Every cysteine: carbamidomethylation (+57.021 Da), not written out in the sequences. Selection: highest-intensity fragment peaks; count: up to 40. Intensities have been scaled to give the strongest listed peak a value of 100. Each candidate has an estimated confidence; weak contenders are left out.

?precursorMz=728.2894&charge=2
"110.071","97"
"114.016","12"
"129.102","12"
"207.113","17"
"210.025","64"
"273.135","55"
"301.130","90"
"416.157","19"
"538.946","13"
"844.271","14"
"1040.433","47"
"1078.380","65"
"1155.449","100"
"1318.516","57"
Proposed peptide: HYDCGESGNNFR (confidence 90%)
Elemental formula: C59H82N20O22S
Error: +0.6 ppm
Order taken from the database: C4-R12
Fragment assignments:
imm(H): 110.071
a2+: 273.135
b2+: 301.130
b3+: 416.157
y10+: 1155.449
y11+: 1318.516

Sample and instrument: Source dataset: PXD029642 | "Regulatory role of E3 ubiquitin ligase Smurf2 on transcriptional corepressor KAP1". Species sampled: Homo sapiens. Recorded for this sample: strain: HEK293T; material: cells; genotype: FLAG-KAP1 overexpression. Digestion enzyme: trypsin. MS2 spectra: HCD, acquired on Q Exactive.